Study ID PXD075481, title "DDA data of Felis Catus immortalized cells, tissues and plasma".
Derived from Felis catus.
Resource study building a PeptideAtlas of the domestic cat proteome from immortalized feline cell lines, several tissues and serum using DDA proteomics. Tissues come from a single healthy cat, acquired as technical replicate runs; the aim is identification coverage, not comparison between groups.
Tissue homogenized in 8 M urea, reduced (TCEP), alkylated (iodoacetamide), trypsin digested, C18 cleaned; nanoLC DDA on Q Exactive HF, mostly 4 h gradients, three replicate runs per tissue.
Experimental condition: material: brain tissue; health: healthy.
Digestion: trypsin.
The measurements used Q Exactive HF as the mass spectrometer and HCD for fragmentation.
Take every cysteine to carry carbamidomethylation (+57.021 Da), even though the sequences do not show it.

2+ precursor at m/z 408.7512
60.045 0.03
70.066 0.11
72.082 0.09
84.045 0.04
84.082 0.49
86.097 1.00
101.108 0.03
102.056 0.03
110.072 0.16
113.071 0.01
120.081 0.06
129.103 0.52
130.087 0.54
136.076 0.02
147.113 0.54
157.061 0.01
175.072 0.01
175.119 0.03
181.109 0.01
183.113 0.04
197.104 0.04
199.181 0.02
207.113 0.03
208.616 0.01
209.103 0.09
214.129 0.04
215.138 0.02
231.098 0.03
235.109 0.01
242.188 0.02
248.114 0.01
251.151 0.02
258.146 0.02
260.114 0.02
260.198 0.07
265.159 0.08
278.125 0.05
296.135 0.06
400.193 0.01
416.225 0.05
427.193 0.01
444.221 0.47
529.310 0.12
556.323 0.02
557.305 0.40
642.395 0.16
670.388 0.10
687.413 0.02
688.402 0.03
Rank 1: GRTELLK
P(correct): 75%
Next best: GRTEILK, 20%
These differ only by I and L, which have the same mass.
Explained peaks for the leading candidate:
60.045 0.03 = unassigned
70.066 0.11 = unassigned
72.082 0.09 = unassigned
84.045 0.04 = imm(E-H2O)
84.082 0.49 = imm(K-NH3)
86.097 1.00 = imm(L/I)
101.108 0.03 = imm(K)
102.056 0.03 = imm(E)
110.072 0.16 = unassigned
113.071 0.01 = unassigned
120.081 0.06 = unassigned
129.103 0.52 = y1-H2O
130.087 0.54 = y1-NH3
136.076 0.02 = unassigned
147.113 0.54 = y1
157.061 0.01 = unassigned
175.072 0.01 = unassigned
175.119 0.03 = unassigned
181.109 0.01 = unassigned
183.113 0.04 = unassigned
197.104 0.04 = b2-NH3
199.181 0.02 = unassigned
207.113 0.03 = unassigned
208.616 0.01 = unassigned
209.103 0.09 = unassigned
214.129 0.04 = b2
215.138 0.02 = unassigned
231.098 0.03 = internal-TE
235.109 0.01 = unassigned
242.188 0.02 = y2-H2O
248.114 0.01 = unassigned
251.151 0.02 = unassigned
258.146 0.02 = unassigned
260.114 0.02 = unassigned
260.198 0.07 = y2
265.159 0.08 = unassigned
278.125 0.05 = unassigned
296.135 0.06 = unassigned
400.193 0.01 = unassigned
416.225 0.05 = a4
427.193 0.01 = b4-NH3
444.221 0.47 = b4
529.310 0.12 = a5
556.323 0.02 = unassigned
557.305 0.40 = b5
642.395 0.16 = a6
670.388 0.10 = b6
687.413 0.02 = unassigned
688.402 0.03 = unassigned